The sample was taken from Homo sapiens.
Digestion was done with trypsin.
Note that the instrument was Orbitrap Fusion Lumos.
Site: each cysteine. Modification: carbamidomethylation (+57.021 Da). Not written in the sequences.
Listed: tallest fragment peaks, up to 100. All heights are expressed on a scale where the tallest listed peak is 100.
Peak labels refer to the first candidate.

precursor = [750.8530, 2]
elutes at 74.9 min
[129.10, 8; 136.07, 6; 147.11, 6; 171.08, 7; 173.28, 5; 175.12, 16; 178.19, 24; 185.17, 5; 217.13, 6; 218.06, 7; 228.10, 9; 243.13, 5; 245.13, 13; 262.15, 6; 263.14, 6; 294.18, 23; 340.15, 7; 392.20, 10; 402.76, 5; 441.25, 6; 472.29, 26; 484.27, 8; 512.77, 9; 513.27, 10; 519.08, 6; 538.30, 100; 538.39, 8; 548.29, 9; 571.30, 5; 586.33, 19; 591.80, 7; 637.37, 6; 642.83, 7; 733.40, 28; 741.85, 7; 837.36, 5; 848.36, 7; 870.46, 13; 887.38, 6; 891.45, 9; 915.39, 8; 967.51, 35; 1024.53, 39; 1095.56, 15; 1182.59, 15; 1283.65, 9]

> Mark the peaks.
y1 175.12 | b2 218.06 | y2 262.15 | y4 472.29 | y8²⁺ 484.27 | y9²⁺ 512.77 | y9²⁺ M+1 513.27 | y10²⁺ 548.29 | y5 586.33 | y11²⁺ 591.80 | y6 733.40 | p-H2O²⁺ 741.85 | y7 870.46 | a9 887.38 | b9 915.39 | y8 967.51 | y9 1024.53 | y10 1095.56 | y11 1182.59 | y12 1283.65

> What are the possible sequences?
GCTSAGPHFNPLSR
Estimated probability: 0.99

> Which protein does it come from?
Superoxide dismutase [Cu-Zn] (SOD1, P00441), residues 57 to 70.

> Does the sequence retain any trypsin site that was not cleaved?
No, none.

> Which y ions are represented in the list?
y1, y2, y4, y5, y6, y7, y8, y9, y10, y11 and y12.

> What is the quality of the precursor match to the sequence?
Theory gives m/z 750.8542; the error is then -1.7 ppm.